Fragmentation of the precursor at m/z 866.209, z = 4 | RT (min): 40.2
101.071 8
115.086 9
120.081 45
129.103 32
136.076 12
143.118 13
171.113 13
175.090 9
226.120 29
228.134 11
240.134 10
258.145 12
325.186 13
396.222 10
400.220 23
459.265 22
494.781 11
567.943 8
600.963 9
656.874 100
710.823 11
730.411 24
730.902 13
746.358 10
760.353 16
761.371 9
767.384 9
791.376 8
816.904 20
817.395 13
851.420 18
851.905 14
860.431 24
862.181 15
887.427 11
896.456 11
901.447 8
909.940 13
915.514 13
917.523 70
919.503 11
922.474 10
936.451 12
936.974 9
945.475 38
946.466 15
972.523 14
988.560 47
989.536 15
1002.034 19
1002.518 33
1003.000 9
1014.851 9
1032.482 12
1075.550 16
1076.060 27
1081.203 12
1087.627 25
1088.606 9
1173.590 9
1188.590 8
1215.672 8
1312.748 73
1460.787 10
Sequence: KEAAPYMQKEEDVISVALFPQVAPQFLKER
Assignment confidence: possible, 50%
Also possible: KEAAPYMQKEEDVLSVALFPQVAPQFLKER - possible, 50%
Fragment matches (first sequence): {"101.07": "immonium Q", "120.08": "immonium F", "136.08": "immonium Y", "143.12": "int VA-28", "171.11": "int VA", "226.12": "int PQ", "228.13": "int QV", "240.13": "b2-18", "258.15": "b2", "325.19": "int PQV", "396.22": "int PQVA", "400.22": "b4", "459.27": "y7^2", "494.78": "y8^2", "656.87": "y11^2", "710.82": "b12^2", "730.41": "y12^2", "760.35": "b13^2", "791.38": "b7", "816.90": "b14^2", "851.42": "b15-18^2", "851.91": "b15-17^2", "860.43": "b15^2", "901.45": "b16-17^2", "909.94": "b16^2", "915.51": "y16^2", "917.52": "y7", "936.45": "b17-18^2", "936.97": "b17-17^2", "945.48": "b17^2", "988.56": "y8", "1075.55": "b19^2", "1076.06": "b19^2 M+1", "1087.63": "y9", "1215.67": "y10", "1312.75": "y11"}

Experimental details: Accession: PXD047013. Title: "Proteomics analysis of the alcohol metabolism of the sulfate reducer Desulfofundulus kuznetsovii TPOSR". Species: Desulfofundulus sp. TPOSR. Conditions of this sample: strain: TPOSR (DSM 110707); genome: GCF_011393055.1; material: cells; treatment: lactate (20 mM) as electron donor; time: mid-exponential phase. Enzyme used for proteolysis: trypsin. Spectra from Orbitrap Exploris 480, fragmentation method HCD.